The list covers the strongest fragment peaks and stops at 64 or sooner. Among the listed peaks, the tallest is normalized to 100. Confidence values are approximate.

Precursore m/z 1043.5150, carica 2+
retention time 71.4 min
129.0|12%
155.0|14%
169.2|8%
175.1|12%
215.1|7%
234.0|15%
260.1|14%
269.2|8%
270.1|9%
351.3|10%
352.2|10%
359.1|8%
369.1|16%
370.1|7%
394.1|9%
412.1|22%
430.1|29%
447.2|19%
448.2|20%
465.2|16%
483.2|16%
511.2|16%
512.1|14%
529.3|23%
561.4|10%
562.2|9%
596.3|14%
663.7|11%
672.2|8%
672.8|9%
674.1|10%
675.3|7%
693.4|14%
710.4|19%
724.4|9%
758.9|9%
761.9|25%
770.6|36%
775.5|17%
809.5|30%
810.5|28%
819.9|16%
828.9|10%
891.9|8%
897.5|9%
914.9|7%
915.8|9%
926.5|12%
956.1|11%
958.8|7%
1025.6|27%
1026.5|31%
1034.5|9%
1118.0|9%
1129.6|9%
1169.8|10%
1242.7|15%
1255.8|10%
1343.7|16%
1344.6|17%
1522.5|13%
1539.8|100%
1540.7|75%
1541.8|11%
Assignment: SGDSTVPVTNCVSDISHLVR
Assignment confidence: 0.99
Runners-up: none in contention
Modified residues: none
Calculated monoisotopic mass: 2085.0161 Da
Share of listed intensity explained: 41%
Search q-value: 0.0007
Precursor neutral mass: 2085.015 Da
Residues whose order the peaks leave open: S1-D3, S4-T5, P7-V8, N10-C11, S13-D14, I15-V19
Marked peaks: 1539.8 (y14) | 1540.7 (y14 isotope) | 770.6 (y14++) | 430.1 (b5-H2O) | 1025.6 (y9) | 529.3 (b6-H2O) | 448.2 (b5) | 1344.6 (b14-H2O) | 1343.7 (y12) | 819.9 (y15++) | 1242.7 (y11) | 260.1 (b3) | 926.5 (y8) | 175.1 (y1) | 724.4 (y6) | 1034.5 (prec-H2O++)

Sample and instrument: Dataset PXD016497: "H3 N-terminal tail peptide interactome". In terms of species, the sample is from Xenopus laevis. Digestion enzyme: trypsin. Fragmentation: HCD; instrument: Orbitrap Fusion. Fragment tolerance: 0.5 m/z.